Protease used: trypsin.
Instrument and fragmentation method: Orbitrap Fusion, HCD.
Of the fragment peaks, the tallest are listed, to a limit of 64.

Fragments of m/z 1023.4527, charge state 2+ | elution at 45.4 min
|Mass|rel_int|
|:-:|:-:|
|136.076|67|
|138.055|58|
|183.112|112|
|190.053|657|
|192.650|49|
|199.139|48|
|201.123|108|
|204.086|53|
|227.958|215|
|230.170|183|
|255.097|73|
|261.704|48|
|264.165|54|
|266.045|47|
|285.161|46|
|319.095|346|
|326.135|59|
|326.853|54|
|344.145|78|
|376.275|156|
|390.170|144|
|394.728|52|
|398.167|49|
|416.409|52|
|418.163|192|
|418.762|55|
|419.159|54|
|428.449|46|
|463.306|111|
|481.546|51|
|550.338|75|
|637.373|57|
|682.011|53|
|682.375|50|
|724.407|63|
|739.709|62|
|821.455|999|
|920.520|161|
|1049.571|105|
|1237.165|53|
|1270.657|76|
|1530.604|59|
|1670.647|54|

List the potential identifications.
[+42.0106]-M[+15.9949]EVDEDGYEVPSSSSK[+229.1629]
Reliability: 0.99

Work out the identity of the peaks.
136.076 [Imm-Y], 190.053 [b1], 230.170 [intact tag], 255.097 [b2-CH4SO], 319.095 [b2], 326.135 [int. EVD-H2O], 344.145 [int. EVD], 376.275 [y1], 390.170 [a3], 418.163 [b3], 463.306 [y2], 550.338 [y3], 637.373 [y4], 724.407 [y5], 821.455 [y6], 920.520 [y7], 1049.571 [y8], 1670.647 [b15]

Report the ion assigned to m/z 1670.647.
Ion: b15. m/z: 1670.647. Corresponds to the first 15 residues (MEVDEDGYEVPSSSS), charge 1+.

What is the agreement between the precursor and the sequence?
Error -3.8 ppm vs. calculated m/z 1023.4566.